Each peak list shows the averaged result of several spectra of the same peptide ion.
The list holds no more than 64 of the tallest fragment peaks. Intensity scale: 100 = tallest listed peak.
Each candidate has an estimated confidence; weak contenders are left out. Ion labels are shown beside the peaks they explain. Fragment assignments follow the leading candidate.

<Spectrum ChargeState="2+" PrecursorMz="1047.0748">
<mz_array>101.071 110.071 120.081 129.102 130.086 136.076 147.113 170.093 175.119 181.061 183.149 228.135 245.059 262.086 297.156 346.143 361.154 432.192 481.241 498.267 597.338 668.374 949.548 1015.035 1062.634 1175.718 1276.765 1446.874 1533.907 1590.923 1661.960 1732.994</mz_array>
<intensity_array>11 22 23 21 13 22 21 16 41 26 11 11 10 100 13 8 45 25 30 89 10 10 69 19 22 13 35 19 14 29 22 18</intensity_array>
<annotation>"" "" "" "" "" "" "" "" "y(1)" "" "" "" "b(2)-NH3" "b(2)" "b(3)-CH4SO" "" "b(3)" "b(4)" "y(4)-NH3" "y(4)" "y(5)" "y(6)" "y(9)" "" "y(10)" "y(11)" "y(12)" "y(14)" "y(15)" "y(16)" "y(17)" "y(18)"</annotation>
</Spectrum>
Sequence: NM(+15.99)VAAGSGITLLPALAVPPER
ID confidence: almost certain, 99%
Other candidates: none in contention
Molecular formula: C92H157N25O28S
Monoisotopic mass: 2092.1351 Da
Intensity explained: 73%
Backbone bonds with an ion: 14 of 20
Protein match: DNA-binding transcriptional dual regulator OxyR (oxyR, P0ACQ4)
Taxon: Escherichia coli
Order not shown by the fragments: N1-M2, G8-I9, P13-L15, P18-E20

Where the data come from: The sample under study is from Escherichia coli. Fragmented by HCD.